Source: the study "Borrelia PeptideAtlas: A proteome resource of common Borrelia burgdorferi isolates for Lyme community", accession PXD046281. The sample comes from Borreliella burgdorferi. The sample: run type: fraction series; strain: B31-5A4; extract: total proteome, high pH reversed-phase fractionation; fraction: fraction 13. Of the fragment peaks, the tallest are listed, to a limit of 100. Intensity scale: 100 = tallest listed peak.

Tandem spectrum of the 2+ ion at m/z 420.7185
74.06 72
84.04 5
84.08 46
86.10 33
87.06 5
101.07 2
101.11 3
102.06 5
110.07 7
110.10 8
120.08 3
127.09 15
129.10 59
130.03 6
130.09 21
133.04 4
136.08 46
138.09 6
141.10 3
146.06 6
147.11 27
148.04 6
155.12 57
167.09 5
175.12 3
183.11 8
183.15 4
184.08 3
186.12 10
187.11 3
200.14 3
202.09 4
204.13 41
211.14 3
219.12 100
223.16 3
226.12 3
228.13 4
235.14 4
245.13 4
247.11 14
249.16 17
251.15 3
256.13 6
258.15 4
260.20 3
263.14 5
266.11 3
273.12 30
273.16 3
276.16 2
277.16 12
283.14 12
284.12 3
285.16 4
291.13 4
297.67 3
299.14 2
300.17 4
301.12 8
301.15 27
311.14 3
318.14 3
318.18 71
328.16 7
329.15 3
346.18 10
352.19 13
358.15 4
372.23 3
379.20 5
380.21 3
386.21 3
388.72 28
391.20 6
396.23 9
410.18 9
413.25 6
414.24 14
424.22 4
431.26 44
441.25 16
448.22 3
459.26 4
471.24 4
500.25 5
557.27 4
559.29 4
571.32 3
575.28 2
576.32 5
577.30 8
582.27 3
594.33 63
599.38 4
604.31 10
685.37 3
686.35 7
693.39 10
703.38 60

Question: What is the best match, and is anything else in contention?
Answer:
- M(+15.99)VYLNGK | almost certain

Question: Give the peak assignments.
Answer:
m/z 219.12: a2
m/z 318.18: y3
m/z 594.33: y5
m/z 129.10: y1-H2O
m/z 136.08: imm. Y
m/z 84.08: imm. K-NH3
m/z 431.26: y4
m/z 204.13: y2
m/z 86.10: imm. L/I
m/z 388.72: p-CH4SO(2+)
m/z 301.15: y3-NH3
m/z 147.11: y1
m/z 130.09: y1-NH3
m/z 249.16: int(YL-CO)
m/z 247.11: b2
m/z 414.24: y4-NH3
m/z 277.16: int(YL)
m/z 186.12: y2-H2O
m/z 693.39: y6
m/z 346.18: b3-CH4SO
m/z 410.18: b3
m/z 577.30: y5-NH3
m/z 183.11: b2-CH4SO
m/z 413.25: y4-H2O
m/z 391.20: int(YLN)
m/z 87.06: imm. N
m/z 263.14: int(VY)
m/z 235.14: int(VY-CO)
m/z 228.13: int(LN)
m/z 285.16: int(LNG)
m/z 300.17: y3-H2O
m/z 459.26: b4-CH4SO
m/z 200.14: int(LN-CO)
m/z 187.11: y2-NH3
m/z 101.11: imm. K
m/z 297.67: y5(2+)
m/z 448.22: int(YLNG)

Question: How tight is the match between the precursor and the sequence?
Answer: theoretical_mz=420.7178; error=+1.6 ppm.

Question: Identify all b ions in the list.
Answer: b2 and b3.

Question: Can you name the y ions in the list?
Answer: y1, y2, y3, y4, y5 and y6.